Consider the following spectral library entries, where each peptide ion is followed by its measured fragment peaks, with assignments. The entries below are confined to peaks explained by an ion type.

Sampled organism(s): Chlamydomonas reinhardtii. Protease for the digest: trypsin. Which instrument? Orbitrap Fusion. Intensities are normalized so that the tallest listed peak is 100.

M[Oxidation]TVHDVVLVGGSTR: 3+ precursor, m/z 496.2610
Masse 110.071, Int. 17 (imm H); Masse 158.092, Int. 6 (y1-17); Masse 175.119, Int. 27 (y1); Masse 185.165, Int. 19 (internal VL-28);
Masse 201.123, Int. 9 (internal TV); Masse 209.139, Int. 5 (internal VH-28); Masse 213.159, Int. 7 (internal VL); Masse 237.134, Int. 11 (internal VH);
Masse 420.218, Int. 16 (y4); Masse 477.241, Int. 100 (y5); Masse 576.309, Int. 44 (y6); Masse 600.244, Int. 18 (b5);
Masse 689.393, Int. 15 (y7); Masse 699.307, Int. 30 (b6); Masse 770.381, Int. 4 (a7); Masse 798.380, Int. 42 (b7);
Masse 911.469, Int. 18 (b8)
Probability correct: 99%